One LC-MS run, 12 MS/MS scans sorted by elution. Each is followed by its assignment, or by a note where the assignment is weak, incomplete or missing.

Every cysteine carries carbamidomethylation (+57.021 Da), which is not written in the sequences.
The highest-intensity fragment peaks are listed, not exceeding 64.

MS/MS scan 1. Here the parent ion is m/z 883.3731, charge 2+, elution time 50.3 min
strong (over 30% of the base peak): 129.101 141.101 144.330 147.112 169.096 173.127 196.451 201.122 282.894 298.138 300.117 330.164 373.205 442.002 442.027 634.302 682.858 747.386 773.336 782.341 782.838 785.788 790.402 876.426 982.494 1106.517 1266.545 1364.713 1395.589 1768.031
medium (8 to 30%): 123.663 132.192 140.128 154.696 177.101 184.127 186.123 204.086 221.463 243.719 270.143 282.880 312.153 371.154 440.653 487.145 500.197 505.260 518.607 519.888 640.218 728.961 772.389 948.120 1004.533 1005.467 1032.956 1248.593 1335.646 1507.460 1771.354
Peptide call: SDPAECTEELEQTEK
Confidence: 0.99
Precursor error: -2.5 ppm
Share of listed intensity explained: 38%
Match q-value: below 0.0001
Residues whose order the peaks leave open: S1-D2, Q12-E14
Fragment matches: 129.101 is y1-H2O, 147.112 is y1, 298.138 is int(PAE), 300.117 is b3, 371.154 is b4, 500.197 is b5, 505.260 is y4, 634.302 is y5, 747.386 is y6, 773.336 is y13-H2O(2+), 782.341 is y13(2+), 782.838 is y13(2+) 13C, 876.426 is y7, 1005.467 is y8, 1106.517 is y9, 1266.545 is y10, 1395.589 is y11
Likely also present: TVEAPATINSASLHPEK (2+, m/z 882.96): 201.122 is b2, 330.164 is b3, 373.205 is y3, 982.494 is y9, 1364.713 is y13

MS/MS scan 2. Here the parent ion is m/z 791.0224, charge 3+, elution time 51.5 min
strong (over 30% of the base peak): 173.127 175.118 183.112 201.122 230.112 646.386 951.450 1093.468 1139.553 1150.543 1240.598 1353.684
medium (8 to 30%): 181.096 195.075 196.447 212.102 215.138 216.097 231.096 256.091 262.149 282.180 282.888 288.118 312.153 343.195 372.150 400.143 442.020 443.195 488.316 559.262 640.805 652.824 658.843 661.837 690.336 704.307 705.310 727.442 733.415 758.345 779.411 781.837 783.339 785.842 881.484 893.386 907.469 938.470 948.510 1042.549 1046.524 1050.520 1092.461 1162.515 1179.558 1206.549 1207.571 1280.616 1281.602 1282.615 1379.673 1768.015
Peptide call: VTEGSDGTGSDGTGSDGTGSGTLLSR
Confidence: 0.90
Precursor error: +1.5 ppm
Share of listed intensity explained: 22%
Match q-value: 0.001
Residues whose order the peaks leave open: V1-T2, E3-D16, G17-G19, G21-T22
Fragment matches: 173.127 is a2, 175.118 is y1, 183.112 is b2-H2O, 201.122 is b2, 216.097 is int(GTG), 262.149 is y2, 288.118 is int(TEG), 312.153 is b3-H2O, 488.316 is y4, 646.386 is y6, 733.415 is y7, 948.510 is y10
Likely also present: TQITTMQTEVTTTK (2+, m/z 791.90): 230.112 is b2, 343.195 is b3, 779.411 is y7, 907.469 is y8, 1139.553 is y10, 1240.598 is y11, 1353.684 is y12

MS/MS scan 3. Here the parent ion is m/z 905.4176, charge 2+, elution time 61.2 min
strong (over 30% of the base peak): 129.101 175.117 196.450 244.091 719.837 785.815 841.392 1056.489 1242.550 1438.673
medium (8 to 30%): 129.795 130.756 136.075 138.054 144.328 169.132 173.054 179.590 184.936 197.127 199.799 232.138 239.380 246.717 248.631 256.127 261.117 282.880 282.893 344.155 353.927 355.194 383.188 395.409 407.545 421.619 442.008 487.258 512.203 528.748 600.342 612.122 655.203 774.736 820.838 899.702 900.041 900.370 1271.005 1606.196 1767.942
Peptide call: DGAQPVGEPEDDIPNTR
Confidence: 0.99
Precursor error: +1.6 ppm
Share of listed intensity explained: 33%
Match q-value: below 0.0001
Residues whose order the peaks leave open: D1-G2, P5-V6, G7-E8, P9-D12, P14-T16
Fragment matches: 173.054 is b2, 175.117 is y1, 244.091 is b3, 383.188 is int(PVGE), 487.258 is y4, 528.748 is y9(2+), 600.342 is y5, 719.837 is y13(2+), 1056.489 is y9, 1242.550 is y11, 1438.673 is y13

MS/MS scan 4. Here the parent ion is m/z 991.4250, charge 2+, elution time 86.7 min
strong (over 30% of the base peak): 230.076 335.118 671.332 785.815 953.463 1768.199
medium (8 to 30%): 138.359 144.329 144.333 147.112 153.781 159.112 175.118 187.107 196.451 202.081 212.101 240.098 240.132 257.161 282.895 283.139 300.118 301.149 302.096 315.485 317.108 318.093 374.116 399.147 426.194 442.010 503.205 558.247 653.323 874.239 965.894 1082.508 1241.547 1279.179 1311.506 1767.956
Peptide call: KQEGDLPNAM(+15.99)ETMSVNDS
Confidence: 0.45
Also possible: KQEGDLPNAMETM(+15.99)SVNDS 0.40
Too few site-determining ions to place the modification firmly.
Fragment matches, taking the likeliest candidate: 240.132 is b2-NH3, 257.161 is b2, 283.139 is int(PNA), 301.149 is int(SVN), 302.096 is int(EGD), 317.108 is y3-H2O, 318.093 is y3-NH3, 335.118 is y3, 426.194 is b4-NH3, 503.205 is y5-H2O, 558.247 is b5, 653.323 is b6-H2O, 671.332 is b6, 953.463 is b9, 1311.506 is y12

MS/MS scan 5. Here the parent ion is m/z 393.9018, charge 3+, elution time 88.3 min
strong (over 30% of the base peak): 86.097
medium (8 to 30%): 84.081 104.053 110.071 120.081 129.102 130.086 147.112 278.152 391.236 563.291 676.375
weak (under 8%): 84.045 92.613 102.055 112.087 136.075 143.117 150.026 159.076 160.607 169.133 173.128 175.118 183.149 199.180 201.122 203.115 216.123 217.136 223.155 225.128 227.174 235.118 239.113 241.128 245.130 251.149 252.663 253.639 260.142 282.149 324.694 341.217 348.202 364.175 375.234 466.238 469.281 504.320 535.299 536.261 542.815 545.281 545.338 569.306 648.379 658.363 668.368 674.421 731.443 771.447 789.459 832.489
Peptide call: PLHTGGIIIMK
Confidence: 0.90
Precursor error: -0.8 ppm
Share of listed intensity explained: 82%
Residues whose order the peaks leave open: P1-H3
Fragment matches: 84.081 is imm K-NH3, 86.097 is imm L/I, 104.053 is imm M, 110.071 is imm H, 129.102 is y1-H2O, 130.086 is y1-NH3, 147.112 is y1, 159.076 is int(TG), 183.149 is a2, 199.180 is int(II-CO), 216.123 is b4-H2O(2+), 217.136 is int(IM-CO), 223.155 is int(LH-CO), 225.128 is b4(2+), 227.174 is int(II), 239.113 is int(HT), 245.130 is int(IM), 251.149 is int(LH), 252.663 is y4(2+), 253.639 is b5(2+), 260.142 is y2-H2O, 278.152 is y2, 282.149 is b6(2+), 341.217 is int(GGII), 348.202 is b3, 391.236 is y3, 504.320 is y4, 535.299 is a6, 545.281 is b6-H2O, 563.291 is b6, 648.379 is a7, 658.363 is b7-H2O, 674.421 is y6, 676.375 is b7, 731.443 is y7, 771.447 is b8-H2O, 789.459 is b8, 832.489 is y8

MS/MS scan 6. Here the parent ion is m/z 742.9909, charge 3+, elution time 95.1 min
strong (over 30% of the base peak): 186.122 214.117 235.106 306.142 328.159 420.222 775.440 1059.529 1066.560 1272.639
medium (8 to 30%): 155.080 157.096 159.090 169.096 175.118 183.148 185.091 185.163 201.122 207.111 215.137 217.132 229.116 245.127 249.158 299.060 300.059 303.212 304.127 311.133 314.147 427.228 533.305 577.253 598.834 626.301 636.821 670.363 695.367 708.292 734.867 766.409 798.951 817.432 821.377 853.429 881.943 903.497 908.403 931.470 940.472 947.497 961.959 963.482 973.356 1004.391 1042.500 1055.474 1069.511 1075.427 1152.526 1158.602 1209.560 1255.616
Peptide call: ETTEHENYAPFSLMSEEGR
Confidence: 0.90
Precursor error: -1.2 ppm
Share of listed intensity explained: 14%
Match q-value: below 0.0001
Residues whose order the peaks leave open: E1-Y8, S15-G18
Fragment matches: 175.118 is y1, 577.253 is y5, 708.292 is y6, 821.377 is y7, 908.403 is y8, 1004.391 is b8, 1055.474 is y9, 1075.427 is b9, 1152.526 is y10

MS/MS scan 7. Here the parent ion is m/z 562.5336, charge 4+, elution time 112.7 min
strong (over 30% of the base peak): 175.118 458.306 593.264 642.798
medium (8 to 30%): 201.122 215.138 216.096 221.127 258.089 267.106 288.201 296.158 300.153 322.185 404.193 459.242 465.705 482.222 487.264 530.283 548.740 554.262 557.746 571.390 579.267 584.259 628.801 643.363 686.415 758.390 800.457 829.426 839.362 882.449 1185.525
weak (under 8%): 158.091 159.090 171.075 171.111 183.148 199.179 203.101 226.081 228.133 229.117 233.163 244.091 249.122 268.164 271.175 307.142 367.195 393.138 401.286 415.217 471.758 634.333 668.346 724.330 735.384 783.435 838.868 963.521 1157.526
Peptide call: HENYRETPSAVYNDIGLLR
Confidence: 0.99
Precursor error: -1.2 ppm
Share of listed intensity explained: 59%
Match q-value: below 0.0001
Residues whose order the peaks leave open: H1-E2, N3-T7, P8-S9
Fragment matches: 158.091 is y1-NH3, 171.111 is int(AV), 175.118 is y1, 201.122 is int(DI-CO), 216.096 is int(EN-CO), 226.081 is int(EN-H2O), 229.117 is int(DI), 244.091 is int(EN), 267.106 is b2, 271.175 is y2-NH3, 288.201 is y2, 393.138 is int(YND), 401.286 is y3, 458.306 is y4, 465.705 is b7(2+), 548.740 is b9-H2O(2+), 557.746 is b9(2+), 571.390 is y5, 584.259 is b10-H2O(2+), 593.264 is b10(2+), 642.798 is b11(2+), 686.415 is y6, 724.330 is b12(2+), 783.435 is y7-NH3, 800.457 is y7, 838.868 is b14(2+), 963.521 is y8, 1157.526 is a10, 1185.525 is b10

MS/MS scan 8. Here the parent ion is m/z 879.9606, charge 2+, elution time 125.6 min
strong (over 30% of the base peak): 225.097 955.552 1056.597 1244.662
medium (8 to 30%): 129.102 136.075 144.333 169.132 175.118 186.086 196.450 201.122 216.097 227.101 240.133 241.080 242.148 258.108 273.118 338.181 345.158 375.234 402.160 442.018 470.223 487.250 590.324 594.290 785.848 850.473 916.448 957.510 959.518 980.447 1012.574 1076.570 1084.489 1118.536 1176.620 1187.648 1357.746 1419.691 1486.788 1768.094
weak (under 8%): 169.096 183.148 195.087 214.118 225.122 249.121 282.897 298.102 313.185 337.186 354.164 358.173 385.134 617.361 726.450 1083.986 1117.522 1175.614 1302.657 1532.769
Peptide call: SGQELGMTPLQELSLR
Confidence: 0.99
Precursor error: +4.8 ppm
Share of listed intensity explained: 45%
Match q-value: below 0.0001
Residues whose order the peaks leave open: S1-Q3, P9-Q11, E12-L13, S14-L15
Fragment matches: 175.118 is y1, 186.086 is int(GQ), 201.122 is int(LS), 242.148 is int(LQ), 258.108 is int(QE), 273.118 is b3, 375.234 is y3, 385.134 is b4-NH3, 402.160 is b4, 617.361 is y5, 955.552 is y8, 1056.597 is y9, 1187.648 is y10, 1244.662 is y11, 1357.746 is y12, 1486.788 is y13

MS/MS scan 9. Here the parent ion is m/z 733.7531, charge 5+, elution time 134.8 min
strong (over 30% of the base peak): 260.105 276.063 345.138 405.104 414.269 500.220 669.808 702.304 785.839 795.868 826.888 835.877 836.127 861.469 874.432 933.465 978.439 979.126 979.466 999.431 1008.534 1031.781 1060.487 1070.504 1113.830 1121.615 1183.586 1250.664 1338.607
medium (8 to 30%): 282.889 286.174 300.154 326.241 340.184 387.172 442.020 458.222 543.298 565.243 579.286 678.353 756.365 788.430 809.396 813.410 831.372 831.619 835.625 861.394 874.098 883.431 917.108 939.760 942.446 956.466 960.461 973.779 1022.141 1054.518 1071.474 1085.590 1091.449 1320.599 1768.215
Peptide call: LLVCDEGEEPERMLEVLGEKPELPEAHSDDTK
Confidence: 0.90
Precursor error: +0.2 ppm
Share of listed intensity explained: 39%
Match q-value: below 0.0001
Residues whose order the peaks leave open: L1-V3, G7-E8, P10-V16, G18-K20, P21-L23, P24-E25, S28-K32
Fragment matches: 300.154 is int(LGE), 326.241 is b3, 340.184 is int(PEL), 387.172 is y7(2+), 405.104 is int(CDE), 500.220 is y9(2+), 565.243 is y5, 669.808 is y12(2+), 702.304 is y6, 756.365 is int(PERMLE), 826.888 is y15(2+), 874.098 is y23(3+), 874.432 is y16-H2O(2+), 883.431 is y16(2+), 917.108 is y24(3+), 979.126 is y26(3+), 979.466 is y26(3+) 13C, 999.431 is y9, 1022.141 is y27(3+), 1060.487 is y28(3+), 1113.830 is y29(3+), 1320.599 is y12-H2O, 1338.607 is y12

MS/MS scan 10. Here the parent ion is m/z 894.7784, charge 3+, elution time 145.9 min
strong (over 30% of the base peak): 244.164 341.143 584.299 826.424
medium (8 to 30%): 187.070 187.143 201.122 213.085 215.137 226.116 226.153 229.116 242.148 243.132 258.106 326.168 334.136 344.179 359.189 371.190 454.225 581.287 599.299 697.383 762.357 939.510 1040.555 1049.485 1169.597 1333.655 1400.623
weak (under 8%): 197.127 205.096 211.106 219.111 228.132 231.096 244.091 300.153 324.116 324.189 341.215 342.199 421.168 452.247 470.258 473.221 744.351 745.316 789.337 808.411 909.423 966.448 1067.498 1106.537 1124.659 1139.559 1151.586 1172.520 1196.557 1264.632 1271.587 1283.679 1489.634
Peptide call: EVIQEYFGTFGEIETIELPQDPK
Confidence: 0.99
Precursor error: +0.8 ppm
Share of listed intensity explained: 92%
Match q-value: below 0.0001
Residues whose order the peaks leave open: E1-V2, F10-G11, P19-Q20, P22-K23
Fragment matches: 187.070 is int(GE), 187.143 is int(TI-CO), 197.127 is int(TI-H2O), 201.122 is a2, 205.096 is int(FG), 211.106 is b2-H2O, 213.085 is int(DP), 215.137 is int(TI), 226.116 is int(PQ), 226.153 is y2-H2O, 229.116 is b2, 231.096 is int(ET), 242.148 is int(IQ), 243.132 is int(EI), 244.091 is int(QD), 244.164 is y2, 258.106 is int(QE), 300.153 is int(GEI), 324.189 is b3-H2O, 326.168 is int(IET-H2O), 334.136 is int(FGE), 341.143 is int(PQD), 341.215 is int(VIQ), 342.199 is b3, 344.179 is int(IET), 359.189 is y3, 371.190 is int(IQE), 421.168 is int(QEY), 452.247 is b4-H2O, 454.225 is int(LPQD), 470.258 is b4, 473.221 is int(EIET), 581.287 is b5-H2O, 584.299 is y5, 599.299 is b5, 697.383 is y6, 744.351 is b6-H2O, 762.357 is b6, 808.411 is y14(2+), 826.424 is y7, 909.423 is b7, 939.510 is y8, 966.448 is b8, 1040.555 is y9, 1049.485 is b9-H2O, 1067.498 is b9, 1151.586 is y10-H2O, 1169.597 is y10, 1196.557 is b10-H2O, 1271.587 is b11, 1400.623 is b12

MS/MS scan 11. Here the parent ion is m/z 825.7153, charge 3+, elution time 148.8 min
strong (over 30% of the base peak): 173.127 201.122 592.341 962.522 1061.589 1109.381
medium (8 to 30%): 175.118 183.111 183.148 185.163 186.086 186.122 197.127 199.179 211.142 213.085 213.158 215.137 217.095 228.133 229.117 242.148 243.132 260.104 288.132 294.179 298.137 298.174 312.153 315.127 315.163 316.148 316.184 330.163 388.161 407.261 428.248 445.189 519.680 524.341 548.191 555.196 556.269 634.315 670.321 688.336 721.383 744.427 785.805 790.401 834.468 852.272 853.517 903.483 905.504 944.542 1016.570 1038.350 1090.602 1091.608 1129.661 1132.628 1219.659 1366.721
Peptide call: MQGACGSCWAFSAVGALEGQLFK
Confidence: 0.99
Precursor error: +2.4 ppm
Share of listed intensity explained: 40%
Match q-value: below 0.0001
Residues whose order the peaks leave open: M1-Q2, G3-A4, G6-C8, G19-Q20, F22-K23
Fragment matches: 228.133 is int(AVG), 242.148 is int(GAL), 260.104 is b2, 294.179 is y2, 315.127 is int(EGQ), 315.163 is int(SAVG), 388.161 is b4, 407.261 is y3, 548.191 is b5, 592.341 is y5, 721.383 is y6, 834.468 is y7, 852.272 is b8, 905.504 is y8, 962.522 is y9, 1038.350 is b9, 1061.589 is y10, 1109.381 is b10, 1132.628 is y11, 1219.659 is y12, 1366.721 is y13

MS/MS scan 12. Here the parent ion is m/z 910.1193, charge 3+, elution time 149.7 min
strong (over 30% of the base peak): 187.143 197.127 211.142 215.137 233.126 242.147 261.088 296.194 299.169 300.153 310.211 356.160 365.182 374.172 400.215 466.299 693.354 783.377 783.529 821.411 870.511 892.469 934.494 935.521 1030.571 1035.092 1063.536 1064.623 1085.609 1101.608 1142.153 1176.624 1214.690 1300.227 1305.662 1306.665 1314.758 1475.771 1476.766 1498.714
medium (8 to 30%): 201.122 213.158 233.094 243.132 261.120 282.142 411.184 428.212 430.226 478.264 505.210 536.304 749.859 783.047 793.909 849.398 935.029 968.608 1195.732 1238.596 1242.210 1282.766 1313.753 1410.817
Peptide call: AFFSELPEPLVPYSMQGELVEAFK
Confidence: 0.60
Also possible: VLEGDLVM(+15.99)NVFRDGHWGAFRHQK with an M+1 precursor 0.10
More than one sequence is compatible with the scan.
Fragment matches, taking the likeliest candidate: 749.859 is y13(2+), 892.469 is y8, 1238.596 is y11, 1498.714 is y13

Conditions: Derived from Sparus aurata. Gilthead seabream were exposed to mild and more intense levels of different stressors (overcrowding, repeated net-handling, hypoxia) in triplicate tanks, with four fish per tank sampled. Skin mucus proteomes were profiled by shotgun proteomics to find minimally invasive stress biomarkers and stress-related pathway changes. The sample: material: skin mucus; treatment: repeated net-handling. The protease used was trypsin. Instrument: Q Exactive.